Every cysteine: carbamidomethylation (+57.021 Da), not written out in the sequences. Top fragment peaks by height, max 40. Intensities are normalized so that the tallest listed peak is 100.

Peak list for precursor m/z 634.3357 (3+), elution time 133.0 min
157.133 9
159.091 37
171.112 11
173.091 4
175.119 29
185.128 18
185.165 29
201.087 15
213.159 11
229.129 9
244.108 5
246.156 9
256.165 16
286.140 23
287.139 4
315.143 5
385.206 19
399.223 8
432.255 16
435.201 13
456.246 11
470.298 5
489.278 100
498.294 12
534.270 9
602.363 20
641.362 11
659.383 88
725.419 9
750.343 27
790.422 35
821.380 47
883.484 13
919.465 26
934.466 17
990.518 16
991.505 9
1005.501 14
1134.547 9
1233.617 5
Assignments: 175.119 is y1 +R | 246.156 is y2 +A | 432.255 is y4 +SV | 489.278 is y5 +G | 602.363 is y6 +L | 659.383 is y7 +G | 790.422 is y8 +M | 919.465 is y9 +E | 213.159 is b2 +LV | 385.206 is b4 +DG | 498.294 is b5 +L | 725.419 is b8 +VAG | 229.129 is y2-17 | 185.165 is a2 | 470.298 is a5 | 171.112 is internal-GL | 173.091 is internal-AE-28 | 201.087 is internal-AE | 244.108 is internal-GW | 286.140 is internal-DGL | 315.143 is internal-AGW | 159.091 is imm. W
What it could be: {"LVDGLVAGWAEMGLGSVAR": 0.99}
Mods: none; Chemical formula: C84H137N23O25S; Precursor mass error: -1.3 ppm; Intensity explained: 67%; Protein match: TPR domain protein (SPO0317, Q5LX99); Residues the ladder does not order: L1-V2, D3-G4, V6-G8, W9-A10, S16-V17

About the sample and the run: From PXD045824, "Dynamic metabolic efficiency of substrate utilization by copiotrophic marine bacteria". Organisms in this study: Alteromonas macleodii and Ruegeria pomeroyi DSS-3. Conditions of this sample: strain: DSS-3; material: cells; medium: acetate. Peptides were generated by digestion with trypsin. MS/MS acquired on Orbitrap Fusion.